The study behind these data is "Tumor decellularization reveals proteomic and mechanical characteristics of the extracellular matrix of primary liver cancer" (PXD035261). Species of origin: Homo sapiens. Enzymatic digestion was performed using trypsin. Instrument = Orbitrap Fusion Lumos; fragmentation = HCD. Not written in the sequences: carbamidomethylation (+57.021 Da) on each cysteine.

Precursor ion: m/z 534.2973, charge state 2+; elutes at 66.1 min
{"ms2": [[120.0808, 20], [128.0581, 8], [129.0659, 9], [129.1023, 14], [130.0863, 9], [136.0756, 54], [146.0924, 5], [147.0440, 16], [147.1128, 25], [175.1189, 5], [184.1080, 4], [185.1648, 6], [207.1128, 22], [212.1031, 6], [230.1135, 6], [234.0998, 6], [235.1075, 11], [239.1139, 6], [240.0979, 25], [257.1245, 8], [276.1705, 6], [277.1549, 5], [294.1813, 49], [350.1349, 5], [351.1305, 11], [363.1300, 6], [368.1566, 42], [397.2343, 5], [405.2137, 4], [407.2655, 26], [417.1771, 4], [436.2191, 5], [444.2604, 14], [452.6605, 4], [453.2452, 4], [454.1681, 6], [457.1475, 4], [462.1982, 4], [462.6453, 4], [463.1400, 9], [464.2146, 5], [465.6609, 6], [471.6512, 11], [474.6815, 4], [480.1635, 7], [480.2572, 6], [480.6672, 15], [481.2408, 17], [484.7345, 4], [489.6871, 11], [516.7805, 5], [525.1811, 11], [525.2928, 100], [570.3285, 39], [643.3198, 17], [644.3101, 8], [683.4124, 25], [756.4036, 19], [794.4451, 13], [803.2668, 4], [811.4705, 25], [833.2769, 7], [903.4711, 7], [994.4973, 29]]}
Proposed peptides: {"QQQLYIFK": "confident, 99%"}
Modifications: none
Chemical formula: C51H78N12O13
Error: -1.0 ppm
Share of listed intensity explained: 65%
Cleavages seen: 6 of 7
Protein match: Matrix metalloproteinase-28 (MMP28, Q9H239)
Location: 336-343
Protein's organism: Homo sapiens
Observed mass: 1066.580 Da
Residues the ladder does not order: none
Fragment ions: 525.2928 -> precursor-H2O^2+; 136.0756 -> Imm-Y; 294.1813 -> y2; 368.1566 -> b3-NH3; 570.3285 -> y4; 407.2655 -> y3; 811.4705 -> y6; 240.0979 -> b2-NH3; 683.4124 -> y5; 147.1128 -> y1; 120.0808 -> Imm-F; 756.4036 -> b6-H2O; 643.3198 -> b5-H2O; 481.2408 -> b4-NH3; 129.1023 -> y1-H2O; 794.4451 -> y6-NH3; 130.0863 -> y1-NH3; 644.3101 -> b5-NH3; 257.1245 -> b2; 903.4711 -> b7-H2O; 480.2572 -> b4-H2O; 239.1139 -> b2-H2O; 276.1705 -> y2-H2O; 277.1549 -> y2-NH3; 405.2137 -> internal-QLY